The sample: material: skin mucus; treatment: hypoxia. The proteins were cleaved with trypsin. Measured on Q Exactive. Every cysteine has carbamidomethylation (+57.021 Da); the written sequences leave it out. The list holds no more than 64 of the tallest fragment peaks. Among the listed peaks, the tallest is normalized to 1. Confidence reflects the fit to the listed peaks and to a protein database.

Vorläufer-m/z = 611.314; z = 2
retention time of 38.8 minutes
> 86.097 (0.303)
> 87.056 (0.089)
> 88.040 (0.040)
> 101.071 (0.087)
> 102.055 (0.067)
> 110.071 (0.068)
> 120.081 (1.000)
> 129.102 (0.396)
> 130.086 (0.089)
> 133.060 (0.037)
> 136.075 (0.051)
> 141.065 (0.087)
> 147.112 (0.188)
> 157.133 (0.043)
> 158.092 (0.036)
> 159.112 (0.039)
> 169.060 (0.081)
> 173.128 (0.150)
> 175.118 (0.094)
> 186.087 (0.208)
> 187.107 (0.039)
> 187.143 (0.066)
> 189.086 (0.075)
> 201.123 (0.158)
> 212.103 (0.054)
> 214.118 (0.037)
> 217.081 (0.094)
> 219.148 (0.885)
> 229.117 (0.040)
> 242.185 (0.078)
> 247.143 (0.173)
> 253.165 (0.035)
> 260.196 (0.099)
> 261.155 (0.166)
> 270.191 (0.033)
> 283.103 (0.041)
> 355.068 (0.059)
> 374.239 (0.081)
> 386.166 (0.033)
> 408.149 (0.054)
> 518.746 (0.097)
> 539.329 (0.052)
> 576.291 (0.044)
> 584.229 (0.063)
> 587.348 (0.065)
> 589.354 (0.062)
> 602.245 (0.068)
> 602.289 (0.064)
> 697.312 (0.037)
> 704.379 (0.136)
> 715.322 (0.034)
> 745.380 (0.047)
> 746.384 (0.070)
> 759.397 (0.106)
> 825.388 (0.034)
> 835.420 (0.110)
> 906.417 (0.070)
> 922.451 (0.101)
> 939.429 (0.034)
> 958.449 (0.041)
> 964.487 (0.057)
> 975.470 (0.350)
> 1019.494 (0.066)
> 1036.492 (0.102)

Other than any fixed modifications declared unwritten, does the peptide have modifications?
No, there is none to report.

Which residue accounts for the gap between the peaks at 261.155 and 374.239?
It works out to 113.084, which fits leucine or isoleucine (L/I) (residue mass 113.084).

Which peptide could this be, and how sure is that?
FVSEGDGGVIKN (probable)

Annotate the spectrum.
120.081 is immonium F; 219.148 is a2; 975.470 is y10; 86.097 is immonium L/I; 247.143 is b2; 261.155 is y2; 759.397 is y8; 217.081 is int. SE; 87.056 is immonium N; 374.239 is y3; 242.185 is int. IK; 189.086 is int. SE-28; 102.055 is immonium E; 587.348 is y6; 958.449 is y10-17; 88.040 is immonium D; 187.107 is int. VS; 159.112 is int. VS-28; 133.060 is y1; 214.118 is int. GGV

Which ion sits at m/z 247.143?
At m/z 247.143 the ion is b2, which denotes the first 2 residues (FV), charge 1+.

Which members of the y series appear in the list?
y1, y2, y3, y6, y8 and y10.

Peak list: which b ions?
b2.

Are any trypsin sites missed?
1, after K11.